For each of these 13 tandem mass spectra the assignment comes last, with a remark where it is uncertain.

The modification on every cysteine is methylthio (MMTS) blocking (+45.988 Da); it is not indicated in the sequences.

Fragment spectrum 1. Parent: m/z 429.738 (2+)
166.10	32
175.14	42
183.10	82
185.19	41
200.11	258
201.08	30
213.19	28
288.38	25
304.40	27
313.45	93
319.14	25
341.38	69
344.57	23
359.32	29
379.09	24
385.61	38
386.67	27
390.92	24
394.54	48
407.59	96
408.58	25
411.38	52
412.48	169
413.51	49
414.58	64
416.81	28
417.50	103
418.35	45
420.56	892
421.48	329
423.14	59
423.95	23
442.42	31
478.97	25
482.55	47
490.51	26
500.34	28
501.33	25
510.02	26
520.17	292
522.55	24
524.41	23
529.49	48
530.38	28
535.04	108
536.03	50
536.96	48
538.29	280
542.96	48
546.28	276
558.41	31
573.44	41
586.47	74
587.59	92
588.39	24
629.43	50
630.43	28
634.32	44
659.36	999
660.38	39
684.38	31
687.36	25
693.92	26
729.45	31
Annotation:
m/z 175.14: y1
m/z 183.10: b2-NH3
m/z 200.11: b2
m/z 420.56: parent-H2O++
m/z 538.29: b5-NH3
m/z 546.28: y4
m/z 659.36: y5
m/z 660.38: y5 M+1
m/z 684.38: b6
Likeliest peptide: AQLELER (90%)
Modified residues: none
Species: Bemisia tabaci

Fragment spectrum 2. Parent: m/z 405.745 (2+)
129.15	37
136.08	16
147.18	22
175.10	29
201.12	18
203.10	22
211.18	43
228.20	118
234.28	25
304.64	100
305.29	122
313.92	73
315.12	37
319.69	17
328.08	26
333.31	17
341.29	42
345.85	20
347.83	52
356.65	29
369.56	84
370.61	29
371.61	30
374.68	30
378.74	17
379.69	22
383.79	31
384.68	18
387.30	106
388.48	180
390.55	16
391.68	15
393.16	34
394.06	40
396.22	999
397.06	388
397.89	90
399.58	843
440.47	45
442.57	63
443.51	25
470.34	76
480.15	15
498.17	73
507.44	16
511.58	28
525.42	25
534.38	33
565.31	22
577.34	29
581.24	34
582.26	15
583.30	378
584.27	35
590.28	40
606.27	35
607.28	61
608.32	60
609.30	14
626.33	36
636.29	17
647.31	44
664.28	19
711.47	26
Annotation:
m/z 129.15: y1-H2O
m/z 147.18: y1
m/z 211.18: b2-NH3
m/z 228.20: b2
m/z 234.28: y2
m/z 341.29: b3
m/z 440.47: b4
m/z 470.34: y4
m/z 565.31: y5-H2O
m/z 577.34: b5
m/z 583.30: y5
m/z 584.27: y5 M+1
m/z 647.31: b6-NH3
m/z 711.47: y6
Likeliest peptide: VQIVHSK (85%); other (15%)
Modified residues: none
Species: Bemisia tabaci

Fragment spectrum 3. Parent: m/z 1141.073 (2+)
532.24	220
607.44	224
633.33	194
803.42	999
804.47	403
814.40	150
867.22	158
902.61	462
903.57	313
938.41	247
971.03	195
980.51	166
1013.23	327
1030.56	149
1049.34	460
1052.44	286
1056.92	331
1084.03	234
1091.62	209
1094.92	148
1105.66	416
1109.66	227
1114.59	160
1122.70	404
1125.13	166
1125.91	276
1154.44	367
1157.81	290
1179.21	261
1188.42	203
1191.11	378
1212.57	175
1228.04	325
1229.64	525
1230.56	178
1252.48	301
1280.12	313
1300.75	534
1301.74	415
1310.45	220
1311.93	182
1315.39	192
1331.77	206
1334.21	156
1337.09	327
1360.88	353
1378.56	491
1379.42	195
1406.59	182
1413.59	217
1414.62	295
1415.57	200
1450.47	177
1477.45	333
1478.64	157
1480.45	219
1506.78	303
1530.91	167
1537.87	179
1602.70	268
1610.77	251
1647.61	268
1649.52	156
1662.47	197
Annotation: none made
Likeliest peptide: unassigned

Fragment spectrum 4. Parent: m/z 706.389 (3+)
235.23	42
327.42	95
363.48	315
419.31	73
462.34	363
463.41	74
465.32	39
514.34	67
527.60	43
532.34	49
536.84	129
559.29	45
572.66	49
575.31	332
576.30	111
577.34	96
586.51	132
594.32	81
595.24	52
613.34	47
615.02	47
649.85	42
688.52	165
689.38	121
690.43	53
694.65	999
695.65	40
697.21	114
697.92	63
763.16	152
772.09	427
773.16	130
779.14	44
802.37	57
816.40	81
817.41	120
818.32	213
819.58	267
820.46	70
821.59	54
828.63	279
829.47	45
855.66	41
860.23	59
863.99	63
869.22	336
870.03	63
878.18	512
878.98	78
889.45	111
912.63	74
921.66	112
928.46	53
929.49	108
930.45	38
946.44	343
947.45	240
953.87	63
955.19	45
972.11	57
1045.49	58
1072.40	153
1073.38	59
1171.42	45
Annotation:
m/z 363.48: y3
m/z 462.34: y4
m/z 463.41: y4 M+1
m/z 536.84: b10++
m/z 559.29: b5
m/z 575.31: y5
m/z 576.30: y5 M+1
m/z 586.51: b11++
m/z 615.02: b12++
m/z 688.52: y6
m/z 772.09: b15++
m/z 802.37: y7
m/z 819.58: b16-H2O++
m/z 828.63: b16++
m/z 878.18: b17++
m/z 889.45: y8
m/z 921.66: b18++
m/z 928.46: y9-H2O
m/z 929.49: y9-NH3
m/z 930.45: y9-NH3 M+1
m/z 946.44: y9
m/z 947.45: y9 M+1
m/z 972.11: b19++
m/z 1045.49: y10
m/z 1072.40: b10
m/z 1073.38: b10 M+1
m/z 1171.42: b11
Likeliest peptide: KTESIDVLDAVGSNIIVSTR (99%)
Modified residues: none
Species: Bemisia tabaci

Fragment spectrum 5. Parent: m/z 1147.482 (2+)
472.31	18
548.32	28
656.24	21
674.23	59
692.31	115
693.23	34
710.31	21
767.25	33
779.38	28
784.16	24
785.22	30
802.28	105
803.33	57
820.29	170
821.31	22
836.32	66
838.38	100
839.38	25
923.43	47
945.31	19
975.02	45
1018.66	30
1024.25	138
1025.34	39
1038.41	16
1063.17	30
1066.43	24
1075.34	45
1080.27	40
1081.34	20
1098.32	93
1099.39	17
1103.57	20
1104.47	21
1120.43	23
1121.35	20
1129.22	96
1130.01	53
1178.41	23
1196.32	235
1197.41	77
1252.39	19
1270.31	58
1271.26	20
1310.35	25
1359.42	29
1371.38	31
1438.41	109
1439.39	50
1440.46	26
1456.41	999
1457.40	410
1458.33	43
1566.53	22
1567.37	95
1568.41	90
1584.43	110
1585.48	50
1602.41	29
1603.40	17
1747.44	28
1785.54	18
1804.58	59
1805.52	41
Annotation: none made
Likeliest peptide: unidentified

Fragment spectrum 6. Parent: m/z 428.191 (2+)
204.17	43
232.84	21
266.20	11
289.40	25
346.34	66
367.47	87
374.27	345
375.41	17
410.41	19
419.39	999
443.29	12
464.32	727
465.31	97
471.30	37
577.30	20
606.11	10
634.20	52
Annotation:
m/z 204.17: y2
m/z 232.84: y4++
m/z 289.40: y5++
m/z 367.47: y3
m/z 374.27: b3-H2O
m/z 375.41: b3-H2O M+1
m/z 419.39: parent-H2O++
m/z 464.32: y4
m/z 465.31: y4 M+1
m/z 471.30: b4-H2O
m/z 634.20: b5-H2O
Likeliest peptide: ECLPYGK (85%); other (15%)
Modified residues: only the fixed ones
Species: Bemisia tabaci

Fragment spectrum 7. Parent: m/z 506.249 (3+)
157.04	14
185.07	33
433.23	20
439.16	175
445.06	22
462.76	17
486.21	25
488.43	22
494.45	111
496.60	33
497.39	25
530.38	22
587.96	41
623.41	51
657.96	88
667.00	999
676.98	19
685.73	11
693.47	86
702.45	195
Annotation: none made
Likeliest peptide: no reliable match

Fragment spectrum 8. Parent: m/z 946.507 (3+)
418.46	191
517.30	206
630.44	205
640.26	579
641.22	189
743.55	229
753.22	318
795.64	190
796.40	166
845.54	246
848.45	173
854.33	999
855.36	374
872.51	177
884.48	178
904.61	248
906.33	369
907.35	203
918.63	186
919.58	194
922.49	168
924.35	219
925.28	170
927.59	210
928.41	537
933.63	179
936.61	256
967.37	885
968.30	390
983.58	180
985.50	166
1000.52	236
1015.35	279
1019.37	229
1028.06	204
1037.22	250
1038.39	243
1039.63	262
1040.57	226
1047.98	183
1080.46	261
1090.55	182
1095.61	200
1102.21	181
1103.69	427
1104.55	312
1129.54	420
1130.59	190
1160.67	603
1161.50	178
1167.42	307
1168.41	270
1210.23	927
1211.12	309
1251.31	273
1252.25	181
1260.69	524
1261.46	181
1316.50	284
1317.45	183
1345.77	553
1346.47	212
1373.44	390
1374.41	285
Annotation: none made
Likeliest peptide: not identified

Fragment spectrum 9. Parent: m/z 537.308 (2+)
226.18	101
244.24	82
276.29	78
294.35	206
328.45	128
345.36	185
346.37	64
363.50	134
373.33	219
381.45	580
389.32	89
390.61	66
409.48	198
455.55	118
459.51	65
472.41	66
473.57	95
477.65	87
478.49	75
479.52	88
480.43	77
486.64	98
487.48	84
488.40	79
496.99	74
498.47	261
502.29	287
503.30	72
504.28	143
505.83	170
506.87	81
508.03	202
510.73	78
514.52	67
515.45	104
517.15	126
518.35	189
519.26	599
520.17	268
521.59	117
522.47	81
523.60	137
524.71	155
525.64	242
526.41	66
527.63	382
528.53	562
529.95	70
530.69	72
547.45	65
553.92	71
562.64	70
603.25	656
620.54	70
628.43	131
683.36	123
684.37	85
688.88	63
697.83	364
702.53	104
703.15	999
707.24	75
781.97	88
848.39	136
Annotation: none made
Likeliest peptide: unassigned

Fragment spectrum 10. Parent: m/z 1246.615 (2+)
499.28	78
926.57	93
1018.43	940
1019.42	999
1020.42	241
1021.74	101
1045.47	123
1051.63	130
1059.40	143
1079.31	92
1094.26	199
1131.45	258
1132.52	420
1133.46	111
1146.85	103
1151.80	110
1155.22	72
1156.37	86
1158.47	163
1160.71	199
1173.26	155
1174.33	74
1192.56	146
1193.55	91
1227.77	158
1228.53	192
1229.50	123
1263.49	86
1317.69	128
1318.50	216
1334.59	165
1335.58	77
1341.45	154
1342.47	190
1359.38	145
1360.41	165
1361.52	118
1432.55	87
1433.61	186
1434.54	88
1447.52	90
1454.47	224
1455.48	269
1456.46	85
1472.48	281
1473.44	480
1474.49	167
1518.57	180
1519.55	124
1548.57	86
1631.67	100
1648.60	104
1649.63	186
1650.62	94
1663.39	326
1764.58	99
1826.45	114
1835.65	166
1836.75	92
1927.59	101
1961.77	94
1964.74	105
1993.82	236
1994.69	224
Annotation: none made
Likeliest peptide: not identified

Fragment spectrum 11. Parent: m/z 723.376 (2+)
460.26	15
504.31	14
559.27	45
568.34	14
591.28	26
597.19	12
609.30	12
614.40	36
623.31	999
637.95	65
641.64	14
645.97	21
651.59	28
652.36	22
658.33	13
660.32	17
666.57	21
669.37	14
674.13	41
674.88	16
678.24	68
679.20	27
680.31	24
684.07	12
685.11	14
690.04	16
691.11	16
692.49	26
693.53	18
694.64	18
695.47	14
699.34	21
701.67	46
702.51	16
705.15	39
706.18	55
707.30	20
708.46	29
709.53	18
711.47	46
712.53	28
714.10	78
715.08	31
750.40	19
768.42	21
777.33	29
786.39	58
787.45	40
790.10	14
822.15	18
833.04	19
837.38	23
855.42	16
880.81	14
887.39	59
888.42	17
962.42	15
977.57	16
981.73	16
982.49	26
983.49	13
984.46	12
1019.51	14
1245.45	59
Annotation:
m/z 591.28: y5
m/z 623.31: y11++
m/z 678.24: y6
m/z 679.20: y6 M+1
m/z 768.42: b7
m/z 777.33: y7
m/z 837.38: b8-H2O
m/z 1245.45: y11
Likeliest peptide: TVPEELVSSESLR (95%)
Modified residues: none
Species: Bemisia tabaci

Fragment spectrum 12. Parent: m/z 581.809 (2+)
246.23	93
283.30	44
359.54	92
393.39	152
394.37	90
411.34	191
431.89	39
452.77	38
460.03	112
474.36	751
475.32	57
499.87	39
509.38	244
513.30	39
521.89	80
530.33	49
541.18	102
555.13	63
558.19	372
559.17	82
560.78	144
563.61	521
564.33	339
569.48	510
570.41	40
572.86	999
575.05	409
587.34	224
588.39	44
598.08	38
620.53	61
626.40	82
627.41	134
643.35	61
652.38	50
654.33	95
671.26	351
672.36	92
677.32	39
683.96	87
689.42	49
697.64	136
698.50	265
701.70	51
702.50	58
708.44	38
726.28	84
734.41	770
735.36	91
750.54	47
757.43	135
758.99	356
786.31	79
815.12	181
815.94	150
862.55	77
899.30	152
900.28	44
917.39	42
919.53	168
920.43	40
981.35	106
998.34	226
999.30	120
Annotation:
m/z 246.23: y2
m/z 411.34: b4-H2O
m/z 431.89: y7++
m/z 474.36: y4
m/z 475.32: y4 M+1
m/z 558.19: b5-H2O
m/z 572.86: parent-H2O++
m/z 587.34: y5
m/z 588.39: y5 M+1
m/z 671.26: b6-H2O
m/z 672.36: b6-H2O M+1
m/z 689.42: b6
m/z 734.41: y6
m/z 735.36: y6 M+1
m/z 786.31: b7-H2O
m/z 862.55: y7
m/z 899.30: b8-H2O
m/z 917.39: b8
m/z 919.53: y8
m/z 920.43: y8 M+1
m/z 998.34: b9-H2O
m/z 999.30: b9-H2O M+1
Likeliest peptide: ENGQFIDIVK (99%)
Modified residues: none

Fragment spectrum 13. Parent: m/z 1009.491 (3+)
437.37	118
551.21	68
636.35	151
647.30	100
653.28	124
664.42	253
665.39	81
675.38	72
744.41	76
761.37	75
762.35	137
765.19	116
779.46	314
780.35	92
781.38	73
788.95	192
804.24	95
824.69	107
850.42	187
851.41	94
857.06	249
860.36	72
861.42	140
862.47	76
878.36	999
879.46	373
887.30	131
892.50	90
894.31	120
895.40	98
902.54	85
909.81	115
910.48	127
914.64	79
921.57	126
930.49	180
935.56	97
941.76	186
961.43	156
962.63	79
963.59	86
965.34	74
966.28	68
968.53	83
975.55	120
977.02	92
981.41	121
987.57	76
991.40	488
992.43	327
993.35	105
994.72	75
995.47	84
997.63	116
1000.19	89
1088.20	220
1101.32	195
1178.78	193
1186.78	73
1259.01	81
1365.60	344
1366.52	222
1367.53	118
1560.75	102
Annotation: none made
Likeliest peptide: unidentified

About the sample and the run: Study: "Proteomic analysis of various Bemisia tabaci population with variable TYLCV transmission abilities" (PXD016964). The sample is from Bemisia tabaci. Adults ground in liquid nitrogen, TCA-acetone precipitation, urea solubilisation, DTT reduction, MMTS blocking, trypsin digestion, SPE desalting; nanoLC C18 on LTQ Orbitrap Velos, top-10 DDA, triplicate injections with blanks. Sample conditions: material: whole adult insects; medium: cotton seedlings. The proteins had been digested by trypsin. Acquired on LTQ Orbitrap Velos. Fragment tolerance: 0.5 m/z.